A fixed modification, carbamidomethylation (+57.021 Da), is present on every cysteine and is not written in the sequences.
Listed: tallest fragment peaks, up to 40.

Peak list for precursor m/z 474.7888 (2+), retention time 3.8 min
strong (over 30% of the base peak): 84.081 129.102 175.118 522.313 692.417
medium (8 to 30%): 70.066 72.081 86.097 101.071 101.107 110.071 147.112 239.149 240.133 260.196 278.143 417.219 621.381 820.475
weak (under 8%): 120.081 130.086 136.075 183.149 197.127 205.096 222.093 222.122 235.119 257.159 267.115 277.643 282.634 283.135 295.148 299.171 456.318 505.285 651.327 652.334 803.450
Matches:
- KQAVPLHR | almost certain
Mods: none
Molecular formula: C42H73N15O10
Calculated monoisotopic mass: 947.5665 Da
Mass error: -3.6 ppm
Explained intensity: 66%
Bonds covered: 5 of 7
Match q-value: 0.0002
Precursor neutral mass: 947.563 Da
Order not shown by the fragments: P5-H7
Annotated peaks:
70.066 → immonium P
72.081 → immonium V
84.081 → immonium K-NH3
86.097 → immonium L/I
101.071 → immonium Q
101.107 → a_1
110.071 → immonium H
175.118 → y_1
197.127 → internal VP
239.149 → b_2-H2O
240.133 → b_2-NH3
257.159 → b_2
295.148 → y_2-NH3
299.171 → internal QAV
505.285 → y_4-NH3
522.313 → y_4
621.381 → y_5
692.417 → y_6
803.450 → y_7-NH3
820.475 → y_7

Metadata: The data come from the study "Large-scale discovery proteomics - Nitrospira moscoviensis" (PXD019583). The sample originates from Nitrospira moscoviensis. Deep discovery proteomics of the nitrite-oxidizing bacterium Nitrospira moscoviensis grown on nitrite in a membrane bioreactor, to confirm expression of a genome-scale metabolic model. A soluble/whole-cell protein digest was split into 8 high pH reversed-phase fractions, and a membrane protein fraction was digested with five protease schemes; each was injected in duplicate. The sample: run type: fraction series; strain: M-1; genome: NZ_CP011801.1; material: cells; medium: NOB mineral salts medium with nitrite; setting: membrane bioreactor, steady state; extract: soluble protein fraction, high pH reversed-phase fractionated; fraction: high pH fraction 3. Digestion enzyme: trypsin. Instrument | Q Exactive.